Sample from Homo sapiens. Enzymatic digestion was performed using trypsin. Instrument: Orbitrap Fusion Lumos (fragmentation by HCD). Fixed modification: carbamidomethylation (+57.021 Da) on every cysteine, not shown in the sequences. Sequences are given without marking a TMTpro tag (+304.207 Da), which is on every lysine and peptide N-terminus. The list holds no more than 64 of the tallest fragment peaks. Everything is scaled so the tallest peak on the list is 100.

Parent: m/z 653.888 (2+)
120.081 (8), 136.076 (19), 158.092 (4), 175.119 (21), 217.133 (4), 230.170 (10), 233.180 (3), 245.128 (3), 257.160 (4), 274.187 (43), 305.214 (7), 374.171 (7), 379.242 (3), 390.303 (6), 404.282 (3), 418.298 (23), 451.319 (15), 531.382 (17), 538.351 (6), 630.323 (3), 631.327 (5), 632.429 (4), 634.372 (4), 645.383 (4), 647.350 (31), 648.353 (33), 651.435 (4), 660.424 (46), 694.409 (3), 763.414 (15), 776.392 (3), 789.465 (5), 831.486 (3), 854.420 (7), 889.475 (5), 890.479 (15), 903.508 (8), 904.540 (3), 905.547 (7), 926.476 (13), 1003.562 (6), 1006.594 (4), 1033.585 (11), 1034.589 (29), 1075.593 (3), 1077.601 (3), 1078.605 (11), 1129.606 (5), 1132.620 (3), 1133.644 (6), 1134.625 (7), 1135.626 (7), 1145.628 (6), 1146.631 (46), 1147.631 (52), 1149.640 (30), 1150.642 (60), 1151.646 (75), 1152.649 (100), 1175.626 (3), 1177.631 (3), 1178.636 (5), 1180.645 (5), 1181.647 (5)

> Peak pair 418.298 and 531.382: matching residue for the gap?
Gap: 113.084 | Match: leucine or isoleucine (L/I) | Residue mass: 113.084

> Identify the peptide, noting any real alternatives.
LLEPFEVR (confidence 99%)

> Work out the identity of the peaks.
b3 (660.424), y2 (274.187), y5 (647.350), b1 (418.298), y1 (175.119), b2 (531.382), b6 (1033.585), imm F (120.081), internal EPF (374.171), intact tag (305.214), a1 (390.303), y7 (889.475), y2-NH3 (257.160), a3 (632.429), y1-NH3 (158.092), y5-NH3 (630.323), b5 (904.540), y6 (776.392)

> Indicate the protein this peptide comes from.
Protein THEM6 (THEM6, Q8WUY1), residues 113 to 120.

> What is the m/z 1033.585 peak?
Ion: b6. m/z: 1033.585. Corresponds to the first 6 residues (LLEPFE), charge 1+.

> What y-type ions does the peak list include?
y1, y2, y5, y6 and y7.

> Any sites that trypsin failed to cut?
No missed cleavages.